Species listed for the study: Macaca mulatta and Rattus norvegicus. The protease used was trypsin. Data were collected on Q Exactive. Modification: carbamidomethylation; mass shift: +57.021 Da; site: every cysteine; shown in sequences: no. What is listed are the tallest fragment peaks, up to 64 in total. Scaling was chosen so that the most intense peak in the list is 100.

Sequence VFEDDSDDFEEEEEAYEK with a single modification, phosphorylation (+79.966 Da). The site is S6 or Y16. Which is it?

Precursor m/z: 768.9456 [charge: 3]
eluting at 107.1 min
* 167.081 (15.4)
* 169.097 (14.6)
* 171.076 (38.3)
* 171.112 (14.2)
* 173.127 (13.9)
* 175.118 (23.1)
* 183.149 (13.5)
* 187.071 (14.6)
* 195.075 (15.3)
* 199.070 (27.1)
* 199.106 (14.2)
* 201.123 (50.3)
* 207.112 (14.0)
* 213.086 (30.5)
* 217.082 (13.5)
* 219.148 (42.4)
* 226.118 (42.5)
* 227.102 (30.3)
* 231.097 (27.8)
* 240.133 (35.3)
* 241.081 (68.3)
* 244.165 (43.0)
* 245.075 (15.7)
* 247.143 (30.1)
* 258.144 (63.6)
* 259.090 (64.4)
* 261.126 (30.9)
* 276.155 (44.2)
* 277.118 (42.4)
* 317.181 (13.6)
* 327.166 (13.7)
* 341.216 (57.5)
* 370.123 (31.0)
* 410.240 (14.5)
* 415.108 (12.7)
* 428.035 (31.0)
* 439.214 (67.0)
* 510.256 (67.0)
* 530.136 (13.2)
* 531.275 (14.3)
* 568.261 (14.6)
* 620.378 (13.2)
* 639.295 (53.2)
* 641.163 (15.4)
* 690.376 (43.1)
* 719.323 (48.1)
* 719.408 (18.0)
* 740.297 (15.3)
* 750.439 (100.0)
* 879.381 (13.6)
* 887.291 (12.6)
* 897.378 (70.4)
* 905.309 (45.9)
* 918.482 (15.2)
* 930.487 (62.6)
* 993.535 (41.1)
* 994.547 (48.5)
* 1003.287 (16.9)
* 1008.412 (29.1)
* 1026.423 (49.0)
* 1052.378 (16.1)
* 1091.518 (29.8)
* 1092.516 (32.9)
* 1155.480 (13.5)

The fragment evidence, y3+ at 439.214, y4+ at 510.256 and y7+ at 897.378, agrees with S6 but not with Y16. The location is S6: VFEDDS(+79.97)DDFEEEEEAYEK.

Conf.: 99%
Fragment matches:
| m/z | ion |
|---|---|
| 219.15 | a2+ |
| 247.14 | b2+ |
| 258.14 | y2-H2O+ |
| 276.16 | y2+ |
| 439.21 | y3+ |
| 510.26 | y4+ |
| 639.30 | y5+ |
| 879.38 | y7-H2O+ |
| 897.38 | y7+ |
| 905.31 | b8-H3PO4+ |
| 1003.29 | b8+ |
| 1008.41 | y8-H2O+ |
| 1026.42 | y8+ |
| 1052.38 | b9-H3PO4+ |